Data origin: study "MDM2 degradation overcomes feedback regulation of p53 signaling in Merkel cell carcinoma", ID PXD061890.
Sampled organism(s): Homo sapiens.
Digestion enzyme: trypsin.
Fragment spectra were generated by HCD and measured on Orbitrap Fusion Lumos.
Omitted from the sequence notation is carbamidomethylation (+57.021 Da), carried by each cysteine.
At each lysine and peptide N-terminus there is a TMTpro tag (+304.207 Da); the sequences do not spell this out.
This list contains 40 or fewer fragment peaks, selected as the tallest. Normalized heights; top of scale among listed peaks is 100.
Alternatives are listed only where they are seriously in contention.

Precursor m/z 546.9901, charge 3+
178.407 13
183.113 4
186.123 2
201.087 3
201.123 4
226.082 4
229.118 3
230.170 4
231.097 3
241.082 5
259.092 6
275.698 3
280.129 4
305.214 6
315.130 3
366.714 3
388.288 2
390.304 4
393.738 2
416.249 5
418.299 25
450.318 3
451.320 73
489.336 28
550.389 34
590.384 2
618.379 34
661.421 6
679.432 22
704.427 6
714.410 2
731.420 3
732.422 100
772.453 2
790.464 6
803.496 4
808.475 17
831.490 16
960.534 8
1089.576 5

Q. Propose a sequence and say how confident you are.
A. IAENVEEVK - 0.99

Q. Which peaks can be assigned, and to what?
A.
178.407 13 unknown
183.113 4 unknown
186.123 2 unknown
201.087 3 internal AE
201.123 4 internal VE-CO
226.082 4 unknown
229.118 3 internal VE
230.170 4 unknown
231.097 3 internal EE-CO
241.082 5 internal EE-H2O
259.092 6 internal EE
275.698 3 y2 2+
280.129 4 unknown
305.214 6 whole tag
315.130 3 internal AEN
366.714 3 unknown
388.288 2 unknown
390.304 4 a1
393.738 2 unknown
416.249 5 unknown
418.299 25 b1
450.318 3 unknown
451.320 73 y1
489.336 28 b2
550.389 34 y2
590.384 2 a3
618.379 34 b3
661.421 6 y3-H2O
679.432 22 y3
704.427 6 a4
714.410 2 b4-H2O
731.420 3 unknown
732.422 100 b4
772.453 2 unknown
790.464 6 y4-H2O
803.496 4 a5
808.475 17 y4
831.490 16 b5
960.534 8 b6
1089.576 5 b7